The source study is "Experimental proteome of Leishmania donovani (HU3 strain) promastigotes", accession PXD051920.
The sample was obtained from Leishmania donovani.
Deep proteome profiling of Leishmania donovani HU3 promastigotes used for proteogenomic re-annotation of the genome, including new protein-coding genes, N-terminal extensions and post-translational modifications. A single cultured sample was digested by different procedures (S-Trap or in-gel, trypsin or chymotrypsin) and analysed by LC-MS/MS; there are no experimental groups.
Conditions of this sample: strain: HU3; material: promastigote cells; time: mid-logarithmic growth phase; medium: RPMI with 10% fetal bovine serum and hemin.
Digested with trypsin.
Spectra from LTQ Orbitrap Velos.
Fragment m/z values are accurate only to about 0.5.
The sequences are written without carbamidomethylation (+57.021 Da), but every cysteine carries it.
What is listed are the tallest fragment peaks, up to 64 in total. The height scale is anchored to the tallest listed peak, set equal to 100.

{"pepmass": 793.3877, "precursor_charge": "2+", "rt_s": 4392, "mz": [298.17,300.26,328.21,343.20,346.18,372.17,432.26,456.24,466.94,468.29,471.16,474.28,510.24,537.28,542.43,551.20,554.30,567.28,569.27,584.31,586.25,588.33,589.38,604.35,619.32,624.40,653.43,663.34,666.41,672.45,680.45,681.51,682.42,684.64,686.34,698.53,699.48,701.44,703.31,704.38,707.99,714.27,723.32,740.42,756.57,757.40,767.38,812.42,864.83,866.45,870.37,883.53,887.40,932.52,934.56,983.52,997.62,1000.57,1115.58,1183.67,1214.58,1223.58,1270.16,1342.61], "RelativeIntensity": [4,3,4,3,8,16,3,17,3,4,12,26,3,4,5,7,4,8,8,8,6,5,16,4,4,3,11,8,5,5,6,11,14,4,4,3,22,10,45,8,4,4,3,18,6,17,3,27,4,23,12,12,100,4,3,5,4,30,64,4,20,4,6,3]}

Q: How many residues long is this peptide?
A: Its length is 14 residues.

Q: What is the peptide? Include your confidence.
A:
1) NEQVDIIANDQGNR | 0.99

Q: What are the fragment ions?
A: 328.21 = y3-H2O, 346.18 = y3, 372.17 = b3, 456.24 = y4-H2O, 471.16 = b4, 474.28 = y4, 569.27 = b5-NH3, 586.25 = b5, 589.38 = y5, 682.42 = b6-NH3, 686.34 = y6-NH3, 699.48 = b6, 703.31 = y6, 704.38 = y6 iso1, 757.40 = y7-NH3, 812.42 = b7, 866.45 = b8-NH3, 870.37 = y8-NH3, 883.53 = b8, 887.40 = y8, 983.52 = y9-NH3, 997.62 = b9, 1000.57 = y9, 1115.58 = y10, 1214.58 = y11, 1223.58 = b11-NH3, 1342.61 = y12

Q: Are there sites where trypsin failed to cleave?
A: Zero missed sites.